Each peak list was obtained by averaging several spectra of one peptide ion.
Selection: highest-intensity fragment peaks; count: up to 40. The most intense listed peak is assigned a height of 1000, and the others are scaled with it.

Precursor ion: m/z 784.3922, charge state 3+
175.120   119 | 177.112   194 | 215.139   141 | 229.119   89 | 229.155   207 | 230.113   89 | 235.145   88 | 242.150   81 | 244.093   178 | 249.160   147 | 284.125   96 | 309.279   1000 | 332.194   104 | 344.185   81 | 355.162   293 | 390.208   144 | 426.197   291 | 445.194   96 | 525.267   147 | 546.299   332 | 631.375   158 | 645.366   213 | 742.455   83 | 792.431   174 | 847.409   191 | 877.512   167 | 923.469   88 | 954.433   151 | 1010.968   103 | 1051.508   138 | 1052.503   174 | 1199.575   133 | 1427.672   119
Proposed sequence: Q[Gln->pyro-Glu]ATAAVMVSMDDTAVFVTVVGQK
Posterior probability: 0.90
Other contenders: none in contention
Calculated monoisotopic mass: 2350.1549 Da
Bonds covered: 7 of 22
Identified fragments:
175.120   119 unknown | 177.112   194 unknown | 215.139   141 unknown | 229.119   89 unknown | 229.155   207 unknown | 230.113   89 unknown | 235.145   88 unknown | 242.150   81 internal-AAV | 244.093   178 unknown | 249.160   147 unknown | 284.125   96 b3 | 309.279   1000 unknown | 332.194   104 y3 | 344.185   81 unknown | 355.162   293 b4 | 390.208   144 unknown | 426.197   291 b5 | 445.194   96 unknown | 525.267   147 b6 | 546.299   332 unknown | 631.375   158 y6 | 645.366   213 unknown | 742.455   83 unknown | 792.431   174 unknown | 847.409   191 unknown | 877.512   167 y8 | 923.469   88 unknown | 954.433   151 unknown | 1010.968   103 unknown | 1051.508   138 unknown | 1052.503   174 unknown | 1199.575   133 unknown | 1427.672   119 unknown

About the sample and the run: Material from Escherichia coli was analysed. Tandem mass spectra were obtained by HCD.